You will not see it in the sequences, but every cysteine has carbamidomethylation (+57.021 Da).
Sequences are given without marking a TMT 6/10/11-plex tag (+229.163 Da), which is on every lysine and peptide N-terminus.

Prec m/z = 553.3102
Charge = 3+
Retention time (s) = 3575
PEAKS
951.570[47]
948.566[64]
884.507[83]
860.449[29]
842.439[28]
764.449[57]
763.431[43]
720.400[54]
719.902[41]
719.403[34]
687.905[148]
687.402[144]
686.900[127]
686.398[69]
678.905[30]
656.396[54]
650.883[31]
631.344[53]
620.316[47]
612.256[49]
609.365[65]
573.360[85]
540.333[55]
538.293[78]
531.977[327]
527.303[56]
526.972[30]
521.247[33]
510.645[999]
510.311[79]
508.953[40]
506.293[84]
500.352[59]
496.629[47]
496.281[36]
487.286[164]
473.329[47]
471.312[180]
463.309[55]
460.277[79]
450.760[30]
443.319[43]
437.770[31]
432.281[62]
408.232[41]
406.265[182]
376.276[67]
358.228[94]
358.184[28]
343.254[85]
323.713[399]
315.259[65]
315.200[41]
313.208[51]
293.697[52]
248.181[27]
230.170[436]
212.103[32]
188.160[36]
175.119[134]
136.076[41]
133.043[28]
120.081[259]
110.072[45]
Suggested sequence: M[Oxidation]FLM[Oxidation]LDNKR
Certainty: 40%
Precursor neutral mass: 1656.909 Da
Assigned peaks: 120.08 imm(F), 175.12 y1, 230.17 tag ion, 315.20 y3-NH3^2, 323.71 y3^2, 437.77 y5^2, 460.28 b2-CH4SO, 496.28 a2, 531.98 precursor-CH4SO^3, 573.36 b3-CH4SO, 609.37 a3, 720.40 b4-CH4SO

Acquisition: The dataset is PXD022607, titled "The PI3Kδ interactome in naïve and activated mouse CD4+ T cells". Source organism: Mus musculus. Conditions of this sample: material: CD4+ T cell blasts; extract: streptavidin affinity purification; mixed: p110δ-AviTag vs control pull-down, unstimulated vs TCR-stimulated. Protein cleavage by trypsin. Spectra were recorded on Q Exactive Plus using HCD fragmentation.